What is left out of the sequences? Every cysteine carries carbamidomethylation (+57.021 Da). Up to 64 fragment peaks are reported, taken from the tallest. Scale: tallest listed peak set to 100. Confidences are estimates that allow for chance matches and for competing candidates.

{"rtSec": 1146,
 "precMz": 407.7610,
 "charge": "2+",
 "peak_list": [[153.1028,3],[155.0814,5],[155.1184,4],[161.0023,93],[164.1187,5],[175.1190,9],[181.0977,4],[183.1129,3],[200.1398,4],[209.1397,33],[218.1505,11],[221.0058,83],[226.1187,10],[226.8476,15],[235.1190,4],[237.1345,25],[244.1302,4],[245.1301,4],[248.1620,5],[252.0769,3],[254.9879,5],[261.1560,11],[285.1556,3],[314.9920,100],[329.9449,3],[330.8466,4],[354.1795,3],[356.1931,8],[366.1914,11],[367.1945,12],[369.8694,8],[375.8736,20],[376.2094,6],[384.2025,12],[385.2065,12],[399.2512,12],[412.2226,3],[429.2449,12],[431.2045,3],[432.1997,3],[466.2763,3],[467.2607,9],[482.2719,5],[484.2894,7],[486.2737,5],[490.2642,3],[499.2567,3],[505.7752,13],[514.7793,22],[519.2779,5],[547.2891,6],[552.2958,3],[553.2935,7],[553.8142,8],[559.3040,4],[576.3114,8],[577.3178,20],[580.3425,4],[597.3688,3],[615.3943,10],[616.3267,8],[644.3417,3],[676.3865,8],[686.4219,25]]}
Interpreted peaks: 183.1129 b2-NH3; 200.1398 b2; 218.1505 y2; 354.1795 b4-NH3; 399.2512 precursor-NH3 2+; 466.2763 b5-H2O; 467.2607 b5-NH3; 484.2894 b5; 580.3425 b6-NH3; 597.3688 b6; 686.4219 y7
Likeliest peptide: KAGNLIAK
P(correct): 90%
PTMs: none
Elemental formula: C36H67N11O10
Theoretical neutral mass: 813.5072 Da
Precursor mass error: +0.3 ppm
Share of listed intensity explained: 11%
Bond coverage: 4 of 7
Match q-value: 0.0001
Taxon: Escherichia coli
Measured neutral mass: 813.507 Da
Residues whose order the peaks leave open: G3-L5, A7-K8
Likely co-fragmented peptide: HVFPANK, charge 2, m/z 406.72; its peaks: 237.1345 b2; 261.1560 y2; 384.2025 b3; 429.2449 y4; 552.2958 b5; 576.3114 y5

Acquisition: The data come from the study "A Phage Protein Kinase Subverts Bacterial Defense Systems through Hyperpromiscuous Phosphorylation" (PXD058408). Sample from Escherichia coli. The sample: material: cells. Cleaved with trypsin. Fragmentation technique: HCD.